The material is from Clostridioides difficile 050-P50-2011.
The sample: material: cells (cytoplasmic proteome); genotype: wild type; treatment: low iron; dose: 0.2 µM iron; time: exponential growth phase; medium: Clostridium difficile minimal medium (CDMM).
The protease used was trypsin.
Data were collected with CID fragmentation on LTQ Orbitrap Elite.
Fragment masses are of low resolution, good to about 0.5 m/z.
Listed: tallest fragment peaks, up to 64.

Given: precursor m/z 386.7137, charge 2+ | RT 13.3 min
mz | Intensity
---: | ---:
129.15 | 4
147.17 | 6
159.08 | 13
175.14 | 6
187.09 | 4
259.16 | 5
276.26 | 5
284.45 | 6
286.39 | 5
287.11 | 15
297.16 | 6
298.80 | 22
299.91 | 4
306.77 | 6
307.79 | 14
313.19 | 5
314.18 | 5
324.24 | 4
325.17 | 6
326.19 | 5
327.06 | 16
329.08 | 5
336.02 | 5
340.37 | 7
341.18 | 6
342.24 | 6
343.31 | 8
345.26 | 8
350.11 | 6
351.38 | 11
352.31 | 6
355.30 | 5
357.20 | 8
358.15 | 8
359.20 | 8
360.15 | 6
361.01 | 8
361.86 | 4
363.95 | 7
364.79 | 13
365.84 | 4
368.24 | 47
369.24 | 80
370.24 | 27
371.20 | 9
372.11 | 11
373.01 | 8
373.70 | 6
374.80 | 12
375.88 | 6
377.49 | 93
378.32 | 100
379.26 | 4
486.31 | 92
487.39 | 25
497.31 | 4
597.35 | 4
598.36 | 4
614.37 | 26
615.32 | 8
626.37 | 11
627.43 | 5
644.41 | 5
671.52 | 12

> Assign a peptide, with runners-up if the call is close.
1) TGQPLEK (90%)

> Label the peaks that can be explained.
147.17 is y1, 276.26 is y2, 486.31 is y4, 614.37 is y5, 307.79 is y5 2+, 671.52 is y6, 159.08 is b2, 287.11 is b3, 497.31 is b5, 626.37 is b6, 129.15 is y1-H2O, 597.35 is y5-NH3, 598.36 is a6, 377.49 is p-H2O 2+, 487.39 is y4 iso1, 615.32 is y5 iso1, 627.43 is b6 iso1

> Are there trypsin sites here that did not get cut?
Zero missed sites.

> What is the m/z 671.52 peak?
The peak at m/z 671.52 is y6: the last 6 residues (GQPLEK), charge 1+.

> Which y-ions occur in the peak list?
y1, y2, y4, y5 and y6.